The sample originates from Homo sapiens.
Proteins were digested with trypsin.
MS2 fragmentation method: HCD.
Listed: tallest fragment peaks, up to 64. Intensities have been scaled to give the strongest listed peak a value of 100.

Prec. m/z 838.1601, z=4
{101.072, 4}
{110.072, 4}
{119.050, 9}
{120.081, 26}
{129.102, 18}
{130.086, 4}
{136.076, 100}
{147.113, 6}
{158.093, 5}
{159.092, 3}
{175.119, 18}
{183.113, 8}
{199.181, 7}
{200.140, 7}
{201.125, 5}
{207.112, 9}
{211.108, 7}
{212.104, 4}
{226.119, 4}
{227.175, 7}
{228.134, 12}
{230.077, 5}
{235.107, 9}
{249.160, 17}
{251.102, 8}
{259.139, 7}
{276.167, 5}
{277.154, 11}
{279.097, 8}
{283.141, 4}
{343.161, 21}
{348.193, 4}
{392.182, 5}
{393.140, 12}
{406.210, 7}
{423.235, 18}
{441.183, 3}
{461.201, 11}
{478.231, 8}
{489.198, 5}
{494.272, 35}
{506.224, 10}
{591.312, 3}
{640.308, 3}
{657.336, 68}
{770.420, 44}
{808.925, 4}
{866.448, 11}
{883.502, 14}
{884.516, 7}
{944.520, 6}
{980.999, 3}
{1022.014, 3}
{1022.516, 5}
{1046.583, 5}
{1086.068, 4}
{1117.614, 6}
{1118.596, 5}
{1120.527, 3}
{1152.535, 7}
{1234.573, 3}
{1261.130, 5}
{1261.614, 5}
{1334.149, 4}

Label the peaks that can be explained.
  120.081 F immonium
  136.076 Y immonium
  158.093 y1-NH3+
  175.119 y1+
  199.181 int LL-CO
  200.140 a2+
  207.112 int FS-CO
  211.108 b2-NH3+
  227.175 int LL
  228.134 b2+
  230.077 int ND
  235.107 int FS
  249.160 int YI-CO
  251.102 int DY-CO
  259.139 y2-NH3+
  276.167 y2+
  277.154 int YI
  279.097 int DY
  343.161 b3+
  348.193 int IFS
  392.182 int DYI
  393.140 int NDY
  406.210 y3-NH3+
  423.235 y3+
  478.231 a4+
  489.198 b4-NH3+
  494.272 y4+
  506.224 b4+
  640.308 y5-NH3+
  657.336 y5+
  770.420 y6+
  808.925 y14++
  866.448 y15++
  883.502 y7+
  1117.614 y9+
  1152.535 b20++

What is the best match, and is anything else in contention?
LNDYIFSFDKM(ox)LDDRGNTAAYLLYAFTR
Reliability: very high